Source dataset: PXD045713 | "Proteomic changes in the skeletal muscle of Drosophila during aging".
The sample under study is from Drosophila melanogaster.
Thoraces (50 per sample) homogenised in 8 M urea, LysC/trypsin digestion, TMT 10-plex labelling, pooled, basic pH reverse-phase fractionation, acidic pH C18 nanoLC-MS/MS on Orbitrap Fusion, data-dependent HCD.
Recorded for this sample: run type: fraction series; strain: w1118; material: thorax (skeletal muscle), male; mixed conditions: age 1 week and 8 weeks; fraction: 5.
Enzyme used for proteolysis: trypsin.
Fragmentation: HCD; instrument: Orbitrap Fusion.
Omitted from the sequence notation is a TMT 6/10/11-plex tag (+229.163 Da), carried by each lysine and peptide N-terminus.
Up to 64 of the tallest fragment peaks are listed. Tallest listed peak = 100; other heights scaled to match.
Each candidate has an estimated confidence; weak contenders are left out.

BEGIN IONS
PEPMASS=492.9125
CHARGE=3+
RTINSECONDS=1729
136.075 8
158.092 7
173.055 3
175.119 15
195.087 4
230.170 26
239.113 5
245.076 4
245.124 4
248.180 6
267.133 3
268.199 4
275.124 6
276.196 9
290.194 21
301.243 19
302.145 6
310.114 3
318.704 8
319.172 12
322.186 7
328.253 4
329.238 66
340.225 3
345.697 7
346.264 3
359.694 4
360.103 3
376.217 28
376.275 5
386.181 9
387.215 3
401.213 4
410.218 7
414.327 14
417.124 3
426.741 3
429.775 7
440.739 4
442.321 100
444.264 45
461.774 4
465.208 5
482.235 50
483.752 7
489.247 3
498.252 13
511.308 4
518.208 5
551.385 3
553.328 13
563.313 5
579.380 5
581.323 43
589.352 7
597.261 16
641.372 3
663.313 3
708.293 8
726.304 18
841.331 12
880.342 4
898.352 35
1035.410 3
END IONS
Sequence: VIHGDEDYGSR (confident, 99%)
PTMs: only the fixed ones
Error: -3.4 ppm
Bonds covered: 9 of 10
Protein match: Chascon, isoform D (chas, X2JE77)
Taxon: Drosophila melanogaster
Order not shown by the fragments: G9-S10
Fragment matches: 175.119 (y(1)); 319.172 (y(3)); 482.235 (y(4)); 597.261 (y(5)); 726.304 (y(6)); 841.331 (y(7)); 898.352 (y(8)); 1035.410 (y(9)); 518.208 (y(9)(2+)); 329.238 (b(1)); 442.321 (b(2)); 579.380 (b(3)); 290.194 (b(3)(2+)); 318.704 (b(4)(2+)); 376.217 (b(5)(2+)); 440.739 (b(6)(2+)); 498.252 (b(7)(2+)); 158.092 (y(1)-NH3); 245.124 (y(2)-NH3); 302.145 (y(3)-NH3); 465.208 (y(4)-NH3); 708.293 (y(6)-H2O); 880.342 (y(8)-H2O); 489.247 (b(7)-H2O(2+)); 301.243 (a(1)); 414.327 (a(2)); 551.385 (a(3)); 173.055 (internal GD); 195.087 (internal HG); 245.076 (internal DE); 310.114 (internal HGD); 360.103 (internal DED); 417.124 (internal GDED); 136.075 (Imm-Y); 230.170 (intact tag)